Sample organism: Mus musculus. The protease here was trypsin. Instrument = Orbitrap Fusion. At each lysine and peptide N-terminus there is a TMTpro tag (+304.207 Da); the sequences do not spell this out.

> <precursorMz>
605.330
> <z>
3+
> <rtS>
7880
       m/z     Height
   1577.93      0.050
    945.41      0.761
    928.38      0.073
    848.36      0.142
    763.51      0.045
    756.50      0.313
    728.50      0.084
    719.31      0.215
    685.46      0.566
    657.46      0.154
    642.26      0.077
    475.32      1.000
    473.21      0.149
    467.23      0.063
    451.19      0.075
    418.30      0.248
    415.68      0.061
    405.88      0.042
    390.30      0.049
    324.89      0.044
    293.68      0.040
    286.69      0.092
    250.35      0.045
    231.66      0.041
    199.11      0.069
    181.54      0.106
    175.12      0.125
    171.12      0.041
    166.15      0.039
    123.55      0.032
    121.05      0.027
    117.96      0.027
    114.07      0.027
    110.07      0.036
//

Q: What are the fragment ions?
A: 475.32 b2; 945.41 y7; 685.46 b4; 756.50 b5; 418.30 b1; 719.31 y5; 657.46 a4; 473.21 y7^2; 848.36 y6; 175.12 y1; 728.50 a5; 642.26 internal PEDHY; 928.38 y7-NH3; 467.23 y3; 415.68 y6-H2O^2; 390.30 a1; 110.07 immonium H

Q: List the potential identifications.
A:
1. LGPLALPEDHYER: confident

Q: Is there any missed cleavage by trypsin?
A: No site was missed.

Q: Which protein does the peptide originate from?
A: Protocadherin 1 (Pcdh1, F7BJK1), residues 918 to 930.

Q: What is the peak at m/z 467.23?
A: The peak at m/z 467.23 is assigned to y3, which represents the last 3 residues (YER), charge 1+.

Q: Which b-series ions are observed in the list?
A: b1, b2, b4 and b5.